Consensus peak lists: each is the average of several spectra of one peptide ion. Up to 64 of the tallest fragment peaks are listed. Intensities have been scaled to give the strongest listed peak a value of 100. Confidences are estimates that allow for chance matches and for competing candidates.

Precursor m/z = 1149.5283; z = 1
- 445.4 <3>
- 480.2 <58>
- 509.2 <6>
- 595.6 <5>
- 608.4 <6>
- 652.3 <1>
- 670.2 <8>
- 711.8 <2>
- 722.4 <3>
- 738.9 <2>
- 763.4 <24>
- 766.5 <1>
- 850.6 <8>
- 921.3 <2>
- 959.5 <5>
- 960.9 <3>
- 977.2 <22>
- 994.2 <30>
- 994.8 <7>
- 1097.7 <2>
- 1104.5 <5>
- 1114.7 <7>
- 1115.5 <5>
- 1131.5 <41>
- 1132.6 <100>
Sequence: NNASPADPQVH, 0.99
Modified residues: none; Molecular formula: C47H72N16O18; Explained intensity: 74%; Cleavages seen: 4 of 10; Protein match: 33 kDa chaperonin (hslO, P0A6Y5); Location: 282-292
Fragment matches: y4 at 480.2 | y7 at 763.4 | y8 at 850.6 | b10 at 994.2 | parent-H2O at 1131.5 | parent-NH3 at 1132.6

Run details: The origin of the sample is Escherichia coli. The experiment used CID for fragmentation. Fragment tolerance: 0.5 m/z.